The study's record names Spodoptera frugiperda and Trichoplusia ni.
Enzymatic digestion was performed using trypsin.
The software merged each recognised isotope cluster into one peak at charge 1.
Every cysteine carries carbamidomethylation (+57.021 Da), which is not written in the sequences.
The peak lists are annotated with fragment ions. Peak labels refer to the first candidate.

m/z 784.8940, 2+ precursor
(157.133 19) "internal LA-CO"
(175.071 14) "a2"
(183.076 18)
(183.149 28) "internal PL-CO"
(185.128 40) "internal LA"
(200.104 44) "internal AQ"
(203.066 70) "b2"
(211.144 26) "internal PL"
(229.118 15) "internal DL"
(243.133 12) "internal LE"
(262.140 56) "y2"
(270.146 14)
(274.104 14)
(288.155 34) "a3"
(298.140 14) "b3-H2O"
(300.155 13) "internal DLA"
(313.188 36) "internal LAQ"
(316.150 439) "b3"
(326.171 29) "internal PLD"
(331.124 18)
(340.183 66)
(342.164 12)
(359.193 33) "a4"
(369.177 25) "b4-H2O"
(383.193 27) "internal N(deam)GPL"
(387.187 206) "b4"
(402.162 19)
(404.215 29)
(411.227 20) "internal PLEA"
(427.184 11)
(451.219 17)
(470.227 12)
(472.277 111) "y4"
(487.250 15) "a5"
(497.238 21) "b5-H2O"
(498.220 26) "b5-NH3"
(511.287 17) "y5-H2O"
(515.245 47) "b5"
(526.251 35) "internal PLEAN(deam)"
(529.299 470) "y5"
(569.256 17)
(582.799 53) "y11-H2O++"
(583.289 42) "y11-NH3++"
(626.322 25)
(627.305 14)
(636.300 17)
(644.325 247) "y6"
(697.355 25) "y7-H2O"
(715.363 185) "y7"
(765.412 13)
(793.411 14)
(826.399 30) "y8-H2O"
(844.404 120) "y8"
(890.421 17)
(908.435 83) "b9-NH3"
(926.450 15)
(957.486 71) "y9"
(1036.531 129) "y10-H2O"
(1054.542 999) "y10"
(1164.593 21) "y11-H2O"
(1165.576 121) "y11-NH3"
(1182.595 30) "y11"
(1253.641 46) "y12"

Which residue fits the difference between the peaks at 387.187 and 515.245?
Delta = 128.058; match: glutamine (Q) (residue mass 128.059).

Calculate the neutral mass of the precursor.
Neutral mass = 2 × (m/z − 1.00728) = 1567.773 Da.

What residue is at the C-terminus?
Lysine [K].

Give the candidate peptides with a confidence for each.
1) SDLAQPLEAN(deam)GPLDK: confident, 99%

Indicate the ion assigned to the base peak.
m/z 1054.542 is assigned as y10, that is, the last 10 residues (PLEANGPLDK), charge 1+.